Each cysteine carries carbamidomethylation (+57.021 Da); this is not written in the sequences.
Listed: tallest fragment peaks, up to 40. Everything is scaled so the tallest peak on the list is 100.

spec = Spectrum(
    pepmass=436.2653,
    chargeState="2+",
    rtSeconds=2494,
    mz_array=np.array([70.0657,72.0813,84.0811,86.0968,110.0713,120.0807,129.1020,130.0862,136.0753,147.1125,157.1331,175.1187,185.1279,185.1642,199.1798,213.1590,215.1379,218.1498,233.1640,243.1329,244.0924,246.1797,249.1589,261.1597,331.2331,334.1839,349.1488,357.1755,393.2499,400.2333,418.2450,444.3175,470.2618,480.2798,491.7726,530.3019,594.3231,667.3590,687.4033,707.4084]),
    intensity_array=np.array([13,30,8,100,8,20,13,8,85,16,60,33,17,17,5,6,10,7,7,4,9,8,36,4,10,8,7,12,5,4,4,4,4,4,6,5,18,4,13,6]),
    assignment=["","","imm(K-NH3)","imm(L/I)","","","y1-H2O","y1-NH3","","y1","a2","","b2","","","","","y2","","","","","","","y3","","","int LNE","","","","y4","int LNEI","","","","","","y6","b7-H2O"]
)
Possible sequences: {"ALNEILAK": "secure, 99%"}
Modified residues: none
Calculated mass: 870.5175 Da
Precursor mass error: -1.6 ppm
Matched intensity: 44%
Backbone bonds with an ion: 5 of 7
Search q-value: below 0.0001
Source protein: hydroxyacylglutathione hydrolase (100118152, A0A7M7G347)
Position in protein: 200-207
Neutral mass: 870.516 Da
Residues whose order the peaks leave open: A1-L2, N3-E4

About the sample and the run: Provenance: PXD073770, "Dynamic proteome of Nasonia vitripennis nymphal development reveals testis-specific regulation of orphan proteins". The sample material stems from Nasonia vitripennis. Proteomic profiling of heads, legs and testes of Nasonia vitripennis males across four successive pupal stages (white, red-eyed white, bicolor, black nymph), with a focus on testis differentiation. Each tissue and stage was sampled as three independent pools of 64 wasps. Protease: trypsin. Recorded on Q Exactive HF.